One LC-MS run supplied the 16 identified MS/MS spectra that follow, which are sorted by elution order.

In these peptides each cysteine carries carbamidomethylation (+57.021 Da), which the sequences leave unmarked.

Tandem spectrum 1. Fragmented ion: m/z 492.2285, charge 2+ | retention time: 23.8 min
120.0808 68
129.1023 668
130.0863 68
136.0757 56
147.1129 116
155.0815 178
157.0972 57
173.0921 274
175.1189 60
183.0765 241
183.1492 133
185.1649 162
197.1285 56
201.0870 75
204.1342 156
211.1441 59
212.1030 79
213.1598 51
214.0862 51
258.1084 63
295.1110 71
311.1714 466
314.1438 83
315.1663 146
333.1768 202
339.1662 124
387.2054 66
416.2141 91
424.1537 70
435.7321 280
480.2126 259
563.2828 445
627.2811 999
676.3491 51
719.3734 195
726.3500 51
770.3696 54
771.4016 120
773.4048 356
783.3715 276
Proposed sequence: EAGVFM(+15.99)EGK
Confidence: near certain
Competing matches: n/a
Peak labels:
imm. F: 120.0808
y1-H2O: 129.1023
y1-NH3: 130.0863
y1: 147.1129
int. GV: 157.0972
a2: 173.0921
b2-H2O: 183.0765
b2: 201.0870
y2: 204.1342
b3: 258.1084
int. FM(+15.99): 295.1110
y5^2: 314.1438
y3-H2O: 315.1663
y3: 333.1768
b4-H2O: 339.1662
y4-CH4SO: 416.2141
int. FM(+15.99)E: 424.1537
y4: 480.2126
y5-CH4SO: 563.2828
y5: 627.2811
y7-CH4SO: 719.3734
y6: 726.3500
y7: 783.3715

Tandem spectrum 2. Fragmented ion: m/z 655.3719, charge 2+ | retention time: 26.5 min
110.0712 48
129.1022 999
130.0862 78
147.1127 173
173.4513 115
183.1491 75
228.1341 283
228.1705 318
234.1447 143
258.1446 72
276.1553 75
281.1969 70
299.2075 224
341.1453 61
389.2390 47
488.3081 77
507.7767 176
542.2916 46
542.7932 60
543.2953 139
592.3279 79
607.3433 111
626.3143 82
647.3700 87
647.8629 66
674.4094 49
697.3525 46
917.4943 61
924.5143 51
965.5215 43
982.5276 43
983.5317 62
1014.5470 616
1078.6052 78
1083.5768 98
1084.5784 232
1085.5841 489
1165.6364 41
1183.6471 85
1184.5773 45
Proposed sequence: KVTYKDDILSK
Confidence: very likely
Competing matches: n/a
Peak labels:
y1-H2O: 129.1022
y1-NH3: 130.0862
y1: 147.1127
b2: 228.1705
y2: 234.1447

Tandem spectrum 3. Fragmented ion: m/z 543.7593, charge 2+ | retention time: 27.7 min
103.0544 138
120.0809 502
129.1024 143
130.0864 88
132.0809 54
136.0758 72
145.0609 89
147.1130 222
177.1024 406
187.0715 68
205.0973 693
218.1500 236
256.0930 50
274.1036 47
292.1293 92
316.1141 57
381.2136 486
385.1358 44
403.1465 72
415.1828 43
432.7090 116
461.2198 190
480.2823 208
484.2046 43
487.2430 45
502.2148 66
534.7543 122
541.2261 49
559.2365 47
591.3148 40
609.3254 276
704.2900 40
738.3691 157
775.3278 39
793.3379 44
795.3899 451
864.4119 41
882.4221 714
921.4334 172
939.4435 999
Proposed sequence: FGSGEEVYAK
Confidence: near certain
Competing matches: n/a
Peak labels:
imm. F: 120.0809
y1-H2O: 129.1024
y1-NH3: 130.0864
imm. Y: 136.0758
int. GS: 145.0609
y1: 147.1130
a2: 177.1024
int. GE: 187.0715
b2: 205.0973
y2: 218.1500
int. SGE-H2O: 256.0930
int. SGE: 274.1036
b3: 292.1293
int. GEE: 316.1141
y3: 381.2136
int. SGEE: 403.1465
int. GEEV: 415.1828
y8-H2O^2: 432.7090
y9-H2O^2: 461.2198
y4: 480.2823
prec-H2O^2: 534.7543
y5-H2O: 591.3148
y5: 609.3254
y6: 738.3691
y7: 795.3899
y8-H2O: 864.4119
y8: 882.4221
y9-H2O: 921.4334
y9: 939.4435

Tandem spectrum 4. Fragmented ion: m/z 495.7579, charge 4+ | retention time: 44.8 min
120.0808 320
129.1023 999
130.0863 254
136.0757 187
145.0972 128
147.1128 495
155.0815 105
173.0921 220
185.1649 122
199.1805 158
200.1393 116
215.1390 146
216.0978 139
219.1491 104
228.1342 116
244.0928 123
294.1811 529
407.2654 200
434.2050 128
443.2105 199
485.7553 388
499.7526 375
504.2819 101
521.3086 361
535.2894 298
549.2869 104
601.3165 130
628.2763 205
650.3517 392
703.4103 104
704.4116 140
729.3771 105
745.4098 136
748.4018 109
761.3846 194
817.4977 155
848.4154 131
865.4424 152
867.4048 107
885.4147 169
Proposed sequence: EAMKADKEIVSQENLFK
Confidence: very likely
Competing matches: n/a
Peak labels:
imm. F: 120.0808
y1-H2O: 129.1023
y1-NH3: 130.0863
y1: 147.1128
a2: 173.0921
int. KA: 200.1393
int. SQ: 216.0978
int. NL: 228.1342
int. EN: 244.0928
y2: 294.1811
y3: 407.2654
b8-H2O^2: 443.2105
b9-H2O^2: 499.7526
y4-NH3: 504.2819
y4: 521.3086
b10-H2O^2: 549.2869
b6-H2O: 628.2763
y5: 650.3517
y6-NH3: 761.3846
y7-NH3: 848.4154
y7: 865.4424
b8-H2O: 885.4147

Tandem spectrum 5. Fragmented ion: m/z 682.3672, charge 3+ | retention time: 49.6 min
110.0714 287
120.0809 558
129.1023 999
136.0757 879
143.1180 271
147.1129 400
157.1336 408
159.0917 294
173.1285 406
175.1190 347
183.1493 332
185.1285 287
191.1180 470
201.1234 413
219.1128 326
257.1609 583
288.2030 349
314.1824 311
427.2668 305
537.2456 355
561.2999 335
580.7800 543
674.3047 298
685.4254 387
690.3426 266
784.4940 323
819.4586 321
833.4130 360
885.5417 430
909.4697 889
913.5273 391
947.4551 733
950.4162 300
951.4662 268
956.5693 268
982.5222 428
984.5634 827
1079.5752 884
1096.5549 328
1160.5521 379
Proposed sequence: KGTAITLVTPIEFHSM(+15.99)QR
Confidence: very likely
Competing matches: n/a
Peak labels:
imm. H: 110.0714
imm. F: 120.0809
y1: 175.1190
y4: 537.2456
y9^2: 580.7800
y5: 674.3047
b7: 685.4254
b8: 784.4940
b9: 885.5417
y7: 950.4162
y9-CH4SO: 1096.5549
y9: 1160.5521

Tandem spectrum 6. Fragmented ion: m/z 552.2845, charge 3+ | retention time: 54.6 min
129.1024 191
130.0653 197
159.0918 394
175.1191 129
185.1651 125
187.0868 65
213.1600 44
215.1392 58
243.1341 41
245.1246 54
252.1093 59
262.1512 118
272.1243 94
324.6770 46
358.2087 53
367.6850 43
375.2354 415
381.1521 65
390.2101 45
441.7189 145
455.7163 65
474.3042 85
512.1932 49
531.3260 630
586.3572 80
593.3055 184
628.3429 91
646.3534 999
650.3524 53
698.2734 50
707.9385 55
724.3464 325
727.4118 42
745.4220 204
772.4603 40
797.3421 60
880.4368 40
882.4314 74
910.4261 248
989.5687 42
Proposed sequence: LVNHEMWVDGVLSR
Confidence: near certain
Competing matches: n/a
Peak labels:
imm. W: 159.0918
y1: 175.1191
a2: 185.1651
b2: 213.1600
y2-NH3: 245.1246
int. NH: 252.1093
y2: 262.1512
int. VDG: 272.1243
y3-NH3: 358.2087
y3: 375.2354
int. NHE: 381.1521
b7^2: 455.7163
y4: 474.3042
int. NHEM: 512.1932
y5: 531.3260
b5: 593.3055
y6-H2O: 628.3429
y6: 646.3534
b6: 724.3464
y7-H2O: 727.4118
y7: 745.4220
a7: 882.4314
b7: 910.4261

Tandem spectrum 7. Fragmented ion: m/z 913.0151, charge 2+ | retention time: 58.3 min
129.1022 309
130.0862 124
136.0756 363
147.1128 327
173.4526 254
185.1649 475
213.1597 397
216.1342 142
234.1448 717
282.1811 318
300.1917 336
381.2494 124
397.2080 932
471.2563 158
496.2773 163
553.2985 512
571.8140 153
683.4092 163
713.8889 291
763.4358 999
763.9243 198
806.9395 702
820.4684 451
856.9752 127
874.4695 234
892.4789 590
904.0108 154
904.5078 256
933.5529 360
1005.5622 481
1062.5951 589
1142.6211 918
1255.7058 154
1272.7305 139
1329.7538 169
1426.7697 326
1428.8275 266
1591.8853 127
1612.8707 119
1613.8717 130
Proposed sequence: LVSVGNIHIEPIGVYSK
Confidence: near certain
Competing matches: n/a
Peak labels:
y1-H2O: 129.1022
y1-NH3: 130.0862
imm. Y: 136.0756
y1: 147.1128
a2: 185.1649
b2: 213.1597
y2-H2O: 216.1342
y2: 234.1448
b3-H2O: 282.1811
b3: 300.1917
b4-H2O: 381.2494
y3: 397.2080
y4: 496.2773
y5: 553.2985
y10^2: 571.8140
b7: 683.4092
y13^2: 713.8889
y7: 763.4358
y15^2: 806.9395
b8: 820.4684
y8-H2O: 874.4695
y8: 892.4789
prec-H2O^2: 904.0108
prec-NH3^2: 904.5078
b9: 933.5529
y9: 1005.5622
b10: 1062.5951
y10: 1142.6211
y11: 1255.7058
b12: 1272.7305
b13: 1329.7538
y13: 1426.7697
b14: 1428.8275
b15: 1591.8853
y15: 1612.8707
y15 isotope: 1613.8717

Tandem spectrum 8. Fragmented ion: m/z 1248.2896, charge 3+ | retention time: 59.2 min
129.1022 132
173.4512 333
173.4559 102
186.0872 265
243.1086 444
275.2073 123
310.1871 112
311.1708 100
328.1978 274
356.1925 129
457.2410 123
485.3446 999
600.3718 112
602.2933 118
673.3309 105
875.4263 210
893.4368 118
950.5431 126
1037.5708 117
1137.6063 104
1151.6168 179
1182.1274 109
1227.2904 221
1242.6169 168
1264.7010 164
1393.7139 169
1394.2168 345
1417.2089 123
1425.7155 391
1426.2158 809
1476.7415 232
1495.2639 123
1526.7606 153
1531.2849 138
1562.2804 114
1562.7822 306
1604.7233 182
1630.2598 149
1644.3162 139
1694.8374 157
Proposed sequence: GQGITYATTPM(+15.99)GADHTAGYAVATNILNSGGHVDPLKK
Confidence: very likely
Competing matches: n/a
Peak labels:
y1-H2O: 129.1022
b2: 186.0872
b3: 243.1086
y2: 275.2073
a4: 328.1978
b4: 356.1925
b5: 457.2410
y4: 485.3446
y5: 600.3718
b6-H2O: 602.2933
b7-H2O: 673.3309
b9-H2O: 875.4263
b9: 893.4368
y9: 950.5431
y10: 1037.5708
y11: 1151.6168
y23^2: 1182.1274
prec-NH3^3: 1242.6169
y12: 1264.7010
y28-CH4SO^2: 1393.7139
y28-CH4SO^2 isotope: 1394.2168
y28-NH3^2: 1417.2089
y28^2: 1425.7155
y28^2 isotope: 1426.2158
y30^2: 1526.7606
y31^2: 1562.2804
y31^2 isotope: 1562.7822

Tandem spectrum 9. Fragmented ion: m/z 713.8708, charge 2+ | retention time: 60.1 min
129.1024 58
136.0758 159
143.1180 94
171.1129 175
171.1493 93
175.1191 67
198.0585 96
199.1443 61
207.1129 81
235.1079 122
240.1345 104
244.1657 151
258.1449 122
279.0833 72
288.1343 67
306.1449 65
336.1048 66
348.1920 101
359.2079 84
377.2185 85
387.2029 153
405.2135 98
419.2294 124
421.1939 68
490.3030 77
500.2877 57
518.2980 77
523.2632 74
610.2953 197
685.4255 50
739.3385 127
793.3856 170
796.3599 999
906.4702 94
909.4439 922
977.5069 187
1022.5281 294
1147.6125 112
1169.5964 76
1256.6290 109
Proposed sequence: VASFILGESGFGSR
Confidence: near certain
Competing matches: n/a
Peak labels:
a2: 143.1180
b2: 171.1129
y1: 175.1191
int. SF-CO: 207.1129
int. SF: 235.1079
b3-H2O: 240.1345
b3: 258.1449
int. ASF-H2O: 288.1343
int. ASF: 306.1449
int. SFI: 348.1920
a4: 377.2185
b4-H2O: 387.2029
b4: 405.2135
int. ASFI: 419.2294
a5: 490.3030
b5-H2O: 500.2877
b5: 518.2980
y5: 523.2632
y6: 610.2953
y7: 739.3385
y8: 796.3599
y9: 909.4439
y10: 1022.5281
y11: 1169.5964
y12: 1256.6290

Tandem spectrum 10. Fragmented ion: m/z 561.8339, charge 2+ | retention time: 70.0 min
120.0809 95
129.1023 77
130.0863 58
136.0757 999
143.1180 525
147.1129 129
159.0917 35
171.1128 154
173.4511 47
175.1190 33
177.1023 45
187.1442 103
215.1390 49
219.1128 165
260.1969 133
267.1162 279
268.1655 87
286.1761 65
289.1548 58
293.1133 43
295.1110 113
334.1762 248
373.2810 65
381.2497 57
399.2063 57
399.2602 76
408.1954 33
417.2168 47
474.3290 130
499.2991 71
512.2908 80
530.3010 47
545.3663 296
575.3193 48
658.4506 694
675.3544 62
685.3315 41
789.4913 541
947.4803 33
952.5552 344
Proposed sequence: GLYMLATIIK
Confidence: near certain
Competing matches: n/a
Peak labels:
y1-H2O: 129.1023
y1-NH3: 130.0863
imm. Y: 136.0757
a2: 143.1180
y1: 147.1129
b2: 171.1128
int. TI-CO: 187.1442
int. TI: 215.1390
y2: 260.1969
int. YM-CO: 267.1162
int. LAT-H2O: 268.1655
int. LAT: 286.1761
int. YM: 295.1110
b3: 334.1762
y3: 373.2810
int. LATI: 399.2602
int. LYM: 408.1954
int. MLAT: 417.2168
y4: 474.3290
y5: 545.3663
y6: 658.4506
y7: 789.4913
y8: 952.5552

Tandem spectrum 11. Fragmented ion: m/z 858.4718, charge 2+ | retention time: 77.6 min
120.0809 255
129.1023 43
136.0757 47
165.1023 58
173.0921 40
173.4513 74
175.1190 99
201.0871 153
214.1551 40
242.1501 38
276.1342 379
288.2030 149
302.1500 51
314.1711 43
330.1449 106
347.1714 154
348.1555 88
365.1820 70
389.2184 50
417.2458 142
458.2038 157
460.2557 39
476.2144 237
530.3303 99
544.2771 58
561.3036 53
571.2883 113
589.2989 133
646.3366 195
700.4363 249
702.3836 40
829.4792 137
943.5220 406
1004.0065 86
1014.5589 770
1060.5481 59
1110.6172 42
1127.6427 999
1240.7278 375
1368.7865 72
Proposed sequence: EAFQILANEGLIELR
Confidence: near certain
Competing matches: n/a
Peak labels:
imm. F: 120.0809
a2: 173.0921
y1: 175.1190
b2: 201.0871
int. QI-CO: 214.1551
int. QI: 242.1501
int. FQ: 276.1342
y2: 288.2030
b3-H2O: 330.1449
int. AFQ: 347.1714
b3: 348.1555
int. FQI: 389.2184
y3: 417.2458
b4-H2O: 458.2038
int. AFQI: 460.2557
b4: 476.2144
y4: 530.3303
a5: 561.3036
b5-H2O: 571.2883
b5: 589.2989
y6: 700.4363
b6: 702.3836
y7: 829.4792
y8: 943.5220
y9: 1014.5589
y10-NH3: 1110.6172
y10: 1127.6427
y11: 1240.7278
y12: 1368.7865

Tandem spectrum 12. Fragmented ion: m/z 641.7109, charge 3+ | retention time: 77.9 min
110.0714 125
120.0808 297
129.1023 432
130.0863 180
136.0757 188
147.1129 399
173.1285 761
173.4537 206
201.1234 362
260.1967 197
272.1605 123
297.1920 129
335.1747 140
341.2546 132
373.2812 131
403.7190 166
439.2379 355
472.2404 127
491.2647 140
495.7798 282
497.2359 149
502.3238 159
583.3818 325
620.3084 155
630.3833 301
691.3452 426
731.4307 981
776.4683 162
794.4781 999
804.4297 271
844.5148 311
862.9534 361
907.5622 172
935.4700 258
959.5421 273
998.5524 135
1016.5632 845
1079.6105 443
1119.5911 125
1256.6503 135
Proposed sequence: KLVEIGPGLGDLTQELLK
Confidence: near certain
Competing matches: n/a
Peak labels:
y1-H2O: 129.1023
y1-NH3: 130.0863
y1: 147.1129
y2: 260.1967
b3: 341.2546
y3: 373.2812
int. LTQE: 472.2404
y4: 502.3238
b5: 583.3818
y5: 630.3833
y6: 731.4307
b8-H2O: 776.4683
b8: 794.4781
y7: 844.5148
b9: 907.5622
y8: 959.5421
y9-H2O: 998.5524
y9: 1016.5632
b11: 1079.6105

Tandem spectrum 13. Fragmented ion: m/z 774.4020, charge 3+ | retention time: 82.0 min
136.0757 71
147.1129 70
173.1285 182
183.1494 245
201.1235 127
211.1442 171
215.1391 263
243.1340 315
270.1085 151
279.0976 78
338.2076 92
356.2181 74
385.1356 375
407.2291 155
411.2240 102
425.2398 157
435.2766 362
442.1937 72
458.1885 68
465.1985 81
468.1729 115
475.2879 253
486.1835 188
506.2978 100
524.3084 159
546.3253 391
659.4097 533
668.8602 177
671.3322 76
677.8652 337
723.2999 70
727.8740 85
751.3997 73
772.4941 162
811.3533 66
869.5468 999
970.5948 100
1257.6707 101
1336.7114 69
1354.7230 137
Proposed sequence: ELLSVYDFPGDDTPIIAGSALK
Confidence: near certain
Competing matches: n/a
Peak labels:
imm. Y: 136.0757
y1: 147.1129
int. PI-CO: 183.1494
y4-NH3^2: 201.1235
int. PI: 211.1442
a2: 215.1391
b2: 243.1340
int. PGD: 270.1085
int. YD: 279.0976
b3-H2O: 338.2076
b3: 356.2181
int. PGDD: 385.1356
b4-H2O: 425.2398
y9^2: 435.2766
int. SVYD: 465.1985
y5: 475.2879
int. PGDDT: 486.1835
b5-H2O: 524.3084
y6: 546.3253
y7: 659.4097
y14-H2O^2: 668.8602
y14^2: 677.8652
y15^2: 751.3997
y8: 772.4941
y9: 869.5468
y10: 970.5948
y13: 1257.6707
y14-H2O: 1336.7114
y14: 1354.7230

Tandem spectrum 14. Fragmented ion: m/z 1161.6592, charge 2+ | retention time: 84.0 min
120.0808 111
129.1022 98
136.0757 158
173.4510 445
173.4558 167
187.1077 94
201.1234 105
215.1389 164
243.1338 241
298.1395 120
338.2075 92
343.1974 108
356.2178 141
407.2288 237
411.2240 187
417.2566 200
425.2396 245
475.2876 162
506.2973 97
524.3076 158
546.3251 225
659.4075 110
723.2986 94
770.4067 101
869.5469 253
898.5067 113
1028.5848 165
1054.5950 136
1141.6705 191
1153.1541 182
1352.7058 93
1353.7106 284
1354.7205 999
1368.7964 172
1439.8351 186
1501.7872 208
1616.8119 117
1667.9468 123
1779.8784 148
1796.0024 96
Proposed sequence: LTAGLAGADLANIINEAALLGGRK
Confidence: very likely
Competing matches: n/a
Peak labels:
y1-H2O: 129.1022
b2: 215.1389
b4: 343.1974
y4: 417.2566
b9: 770.4067
y18^2: 898.5067
y10: 1028.5848
y22^2: 1054.5950
y11: 1141.6705
prec-NH3^2: 1153.1541
y13: 1368.7964
y14: 1439.8351
y16: 1667.9468
y18: 1796.0024
Apparently also in the isolation window: ELLSVYDFPGDDTPIIAGSALK [z=2] - b2 243.1338, b3 356.2178, y5 475.2876, y6 546.3251, y7 659.4075, y9 869.5469, y14 1354.7205, y15 1501.7872, y16 1616.8119, y17 1779.8784

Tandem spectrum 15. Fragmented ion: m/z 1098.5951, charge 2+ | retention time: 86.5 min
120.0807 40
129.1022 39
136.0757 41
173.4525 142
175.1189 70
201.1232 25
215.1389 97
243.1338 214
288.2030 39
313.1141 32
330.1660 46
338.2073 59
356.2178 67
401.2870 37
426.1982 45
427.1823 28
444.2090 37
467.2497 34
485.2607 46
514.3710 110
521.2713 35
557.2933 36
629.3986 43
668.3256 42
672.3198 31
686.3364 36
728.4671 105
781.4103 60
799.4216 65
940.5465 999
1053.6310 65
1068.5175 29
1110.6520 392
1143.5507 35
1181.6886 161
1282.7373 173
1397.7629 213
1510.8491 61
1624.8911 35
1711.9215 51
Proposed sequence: EILESNLDTAGIPDVDLLLR
Confidence: near certain
Competing matches: n/a
Peak labels:
y1: 175.1189
a2: 215.1389
b2: 243.1338
y2: 288.2030
int. LES: 330.1660
b3-H2O: 338.2073
b3: 356.2178
y3: 401.2870
int. PDVD: 427.1823
int. LESN: 444.2090
b4-H2O: 467.2497
b4: 485.2607
y4: 514.3710
y5: 629.3986
b6-H2O: 668.3256
b6: 686.3364
y6: 728.4671
b7-H2O: 781.4103
b7: 799.4216
y8: 940.5465
y9: 1053.6310
b10-H2O: 1068.5175
y10: 1110.6520
b11: 1143.5507
y11: 1181.6886
y12: 1282.7373
y13: 1397.7629
y14: 1510.8491
y15: 1624.8911
y16: 1711.9215

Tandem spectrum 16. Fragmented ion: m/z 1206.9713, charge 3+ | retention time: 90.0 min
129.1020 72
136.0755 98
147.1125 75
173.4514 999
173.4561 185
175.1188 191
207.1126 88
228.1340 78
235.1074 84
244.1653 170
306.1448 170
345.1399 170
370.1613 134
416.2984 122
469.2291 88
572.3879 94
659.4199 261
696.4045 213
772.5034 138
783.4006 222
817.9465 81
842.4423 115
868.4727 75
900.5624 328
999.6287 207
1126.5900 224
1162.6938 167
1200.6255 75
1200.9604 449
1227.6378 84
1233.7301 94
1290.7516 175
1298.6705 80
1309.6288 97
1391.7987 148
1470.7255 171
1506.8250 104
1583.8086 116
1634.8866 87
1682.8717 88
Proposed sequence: LQEVTGRPFVTAGDLVEATQDTGAYVQISGVLKR
Confidence: very likely
Competing matches: n/a
Peak labels:
imm. Y: 136.0755
y1: 175.1188
int. AY-CO: 207.1126
int. VQ: 228.1340
int. AY: 235.1074
int. TQD: 345.1399
y3: 416.2984
y5: 572.3879
y6: 659.4199
y13^2: 696.4045
y7: 772.5034
y15^2: 817.9465
y16^2: 868.4727
y8: 900.5624
y9: 999.6287
y32^3: 1126.5900
y10: 1162.6938
y11: 1233.7301
y12: 1290.7516
y13: 1391.7987
y14: 1506.8250
y15: 1634.8866

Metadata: The study covers Sulfurospirillum multivorans and Sulfurospirillum cavolei NBRC 109482. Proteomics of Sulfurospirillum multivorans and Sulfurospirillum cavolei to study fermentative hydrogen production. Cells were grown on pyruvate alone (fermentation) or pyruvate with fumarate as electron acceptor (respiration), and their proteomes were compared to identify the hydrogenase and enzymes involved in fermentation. Sample details: material: cells; extract: crude extract, short SDS gel cleanup. Proteins were digested with trypsin. Acquisition details: instrument Orbitrap Fusion, fragmentation HCD.